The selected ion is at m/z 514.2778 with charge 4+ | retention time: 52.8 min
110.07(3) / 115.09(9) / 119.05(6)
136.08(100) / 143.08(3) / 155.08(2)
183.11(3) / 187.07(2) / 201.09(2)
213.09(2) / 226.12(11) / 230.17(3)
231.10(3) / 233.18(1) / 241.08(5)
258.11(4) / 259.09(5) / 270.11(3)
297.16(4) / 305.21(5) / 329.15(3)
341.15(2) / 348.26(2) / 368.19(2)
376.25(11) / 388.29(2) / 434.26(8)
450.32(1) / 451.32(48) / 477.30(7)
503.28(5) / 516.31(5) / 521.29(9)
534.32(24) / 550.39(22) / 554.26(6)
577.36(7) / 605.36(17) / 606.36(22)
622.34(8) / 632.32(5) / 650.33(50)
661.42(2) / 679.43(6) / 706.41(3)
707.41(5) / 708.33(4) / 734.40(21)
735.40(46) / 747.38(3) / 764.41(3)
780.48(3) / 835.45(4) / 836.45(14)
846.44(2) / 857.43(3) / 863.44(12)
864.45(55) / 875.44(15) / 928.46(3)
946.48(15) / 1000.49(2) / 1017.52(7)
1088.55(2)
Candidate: [TMTpro]-ESEPQAAADATEVK[TMTpro]
Match probability: 99%
Modified residues: a TMTpro tag on the N-terminus and a TMTpro tag on K14
Error: -0.2 ppm
Intensity explained: 36%
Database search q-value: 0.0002
Species: Rattus norvegicus
Measured neutral mass: 2053.082 Da
Order not shown by the fragments: D9-A10
Marked peaks:
y1 451.32
y2 550.39
y3 679.43
y4 780.48
b1 434.26
b2 521.29
b3 650.33
b4 747.38
b5 875.44
b6 946.48
b7 1017.52
b8 1088.55
y3-18 661.42
b2-18 503.28
b3-18 632.32
b5-18 857.43
b6-18 928.46
b7-17 1000.49
a3 622.34
int(AAD) 258.11
int(PQA) 297.16
int(AAAD) 329.15
int(PQAA) 368.19
int(PQAAAD) 554.26
tag ion 305.21

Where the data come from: The biological source of the sample is Rattus norvegicus. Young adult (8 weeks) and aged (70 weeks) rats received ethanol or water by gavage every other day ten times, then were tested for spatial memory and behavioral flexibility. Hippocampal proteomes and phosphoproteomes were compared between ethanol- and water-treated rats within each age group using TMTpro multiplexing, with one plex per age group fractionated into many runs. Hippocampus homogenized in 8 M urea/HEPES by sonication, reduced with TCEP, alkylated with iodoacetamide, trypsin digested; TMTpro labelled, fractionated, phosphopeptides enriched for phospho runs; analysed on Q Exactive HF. The protease here was trypsin. MS used: Q Exactive HF.